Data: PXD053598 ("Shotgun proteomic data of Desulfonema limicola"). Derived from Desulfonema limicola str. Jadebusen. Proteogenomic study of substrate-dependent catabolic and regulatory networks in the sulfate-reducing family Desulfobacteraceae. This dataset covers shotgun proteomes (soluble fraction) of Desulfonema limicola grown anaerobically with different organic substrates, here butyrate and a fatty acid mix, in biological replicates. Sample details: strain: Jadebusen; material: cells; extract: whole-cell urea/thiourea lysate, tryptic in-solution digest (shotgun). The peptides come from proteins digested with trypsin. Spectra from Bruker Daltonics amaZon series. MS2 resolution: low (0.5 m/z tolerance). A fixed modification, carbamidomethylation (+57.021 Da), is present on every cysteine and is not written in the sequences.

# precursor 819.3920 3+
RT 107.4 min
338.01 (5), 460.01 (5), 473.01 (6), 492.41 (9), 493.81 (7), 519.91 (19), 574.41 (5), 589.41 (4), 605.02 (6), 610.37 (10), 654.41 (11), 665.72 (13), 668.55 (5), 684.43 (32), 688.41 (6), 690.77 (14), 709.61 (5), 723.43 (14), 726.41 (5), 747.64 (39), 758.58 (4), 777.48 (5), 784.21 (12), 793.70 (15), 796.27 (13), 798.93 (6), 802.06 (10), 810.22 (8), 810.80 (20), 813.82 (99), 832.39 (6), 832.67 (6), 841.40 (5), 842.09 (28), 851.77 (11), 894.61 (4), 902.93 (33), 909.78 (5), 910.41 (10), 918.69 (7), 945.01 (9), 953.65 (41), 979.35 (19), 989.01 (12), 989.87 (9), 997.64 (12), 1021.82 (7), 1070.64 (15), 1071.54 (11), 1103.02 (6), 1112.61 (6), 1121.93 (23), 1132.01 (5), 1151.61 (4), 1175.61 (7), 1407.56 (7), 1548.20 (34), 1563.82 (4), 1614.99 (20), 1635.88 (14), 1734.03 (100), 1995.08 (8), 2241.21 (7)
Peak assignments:
mz,ion
519.91,y9++
605.02,y11++ +AV
1548.20,y14+ +NQP
832.39,y15++ +D
1734.03,y16+ +A
902.93,y17++ +A
953.65,y18++ +T
1070.64,y20++ +FS
2241.21,y21+ +T
723.43,b7+
1151.61,b11+
810.22,b16++
684.43,y6-NH3+
777.48,b8-NH3+
813.82,precursor-H2O+++
Top hit: SQTFSTAADNQPAVSIHVLQGER - 0.90
PTMs: none; Cleavages seen: 11 of 22; Species: Desulfonema limicola; Measured neutral mass: 2455.154 Da; Residues whose order the peaks leave open: S1-Q2, F4-S5, N10-Q11, A13-V14, S15-I16, H17-R23